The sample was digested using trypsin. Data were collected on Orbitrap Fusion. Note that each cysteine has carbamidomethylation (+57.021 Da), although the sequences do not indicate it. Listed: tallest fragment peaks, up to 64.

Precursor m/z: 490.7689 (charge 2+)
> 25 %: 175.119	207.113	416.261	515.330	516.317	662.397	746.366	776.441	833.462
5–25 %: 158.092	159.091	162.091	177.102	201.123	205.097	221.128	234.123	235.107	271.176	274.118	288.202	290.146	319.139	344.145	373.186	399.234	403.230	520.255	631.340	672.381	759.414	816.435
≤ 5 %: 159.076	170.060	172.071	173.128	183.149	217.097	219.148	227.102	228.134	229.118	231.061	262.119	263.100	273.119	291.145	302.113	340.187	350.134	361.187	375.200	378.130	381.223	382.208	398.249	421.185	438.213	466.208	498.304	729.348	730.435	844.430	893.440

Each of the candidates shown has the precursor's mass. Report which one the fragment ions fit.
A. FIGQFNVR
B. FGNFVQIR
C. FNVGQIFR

B, i.e. FGNFVQIR.

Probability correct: 99%
Identified fragments:
ion	m/z
y_1-NH3	158.092
internal GN	172.071
y_1	175.119
a_2	177.102
b_2	205.097
internal VQ	228.134
internal NF-CO	234.123
internal NF	262.119
y_2-NH3	271.176
y_2	288.202
a_3	291.145
b_3-NH3	302.113
b_3	319.139
internal NFV	361.187
internal FVQ	375.200
y_3-H2O	398.249
y_3-NH3	399.234
y_3	416.261
a_4	438.213
b_4	466.208
y_4-NH3	498.304
y_4	515.330
y_5	662.397
y_6-NH3	759.414
y_6	776.441
y_7-NH3	816.435
y_7	833.462
Probably co-isolated: SFDDLIDR, 2+, precursor 490.74. Ions: b_2 235.107, y_2 290.146, b_3 350.134, y_3 403.230, y_4 516.317, y_5 631.340, y_6 746.366, y_7 893.440